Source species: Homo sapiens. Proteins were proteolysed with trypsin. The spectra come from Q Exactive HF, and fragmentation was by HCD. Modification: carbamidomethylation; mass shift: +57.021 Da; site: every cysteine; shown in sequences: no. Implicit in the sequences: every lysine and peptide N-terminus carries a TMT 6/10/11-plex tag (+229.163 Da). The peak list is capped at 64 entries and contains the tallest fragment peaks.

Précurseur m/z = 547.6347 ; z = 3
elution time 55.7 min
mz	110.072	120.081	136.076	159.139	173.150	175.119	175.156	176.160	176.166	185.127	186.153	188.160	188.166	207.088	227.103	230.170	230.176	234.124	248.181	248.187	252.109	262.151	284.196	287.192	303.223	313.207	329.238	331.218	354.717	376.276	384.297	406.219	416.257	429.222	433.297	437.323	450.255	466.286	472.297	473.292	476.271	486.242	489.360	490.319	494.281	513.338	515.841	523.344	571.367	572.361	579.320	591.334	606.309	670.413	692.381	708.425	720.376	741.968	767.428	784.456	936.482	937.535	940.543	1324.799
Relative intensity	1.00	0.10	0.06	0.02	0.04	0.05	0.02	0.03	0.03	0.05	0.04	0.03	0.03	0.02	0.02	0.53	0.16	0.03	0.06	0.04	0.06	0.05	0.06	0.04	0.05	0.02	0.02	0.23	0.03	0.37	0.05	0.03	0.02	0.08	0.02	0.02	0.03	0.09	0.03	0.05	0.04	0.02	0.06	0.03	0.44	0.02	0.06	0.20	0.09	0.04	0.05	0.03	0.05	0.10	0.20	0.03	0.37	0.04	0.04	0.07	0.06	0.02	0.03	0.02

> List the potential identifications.
TYPEHNFFK, 99%

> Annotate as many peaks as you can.
110.072 [imm. H], 120.081 [imm. F], 136.076 [imm. Y], 227.103 [PE internal], 230.170 [intact tag], 252.109 [HN internal], 303.223 [a1], 331.218 [b1], 376.276 [y1], 429.222 [b5^2], 466.286 [a2], 476.271 [b2-18], 486.242 [b6^2], 494.281 [b2], 523.344 [y2], 591.334 [b3], 670.413 [y3], 692.381 [a4], 720.376 [b4], 767.428 [y4-17], 784.456 [y4]

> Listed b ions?
b1, b2, b3, b4, b5 and b6.

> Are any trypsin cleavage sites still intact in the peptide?
Zero.

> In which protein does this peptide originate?
Ecotropic viral integration site 5 protein homolog (EVI5, O60447), residues 209 to 217.

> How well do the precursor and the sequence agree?
Since the calculated m/z is 547.6328, the error works out to +3.6 ppm.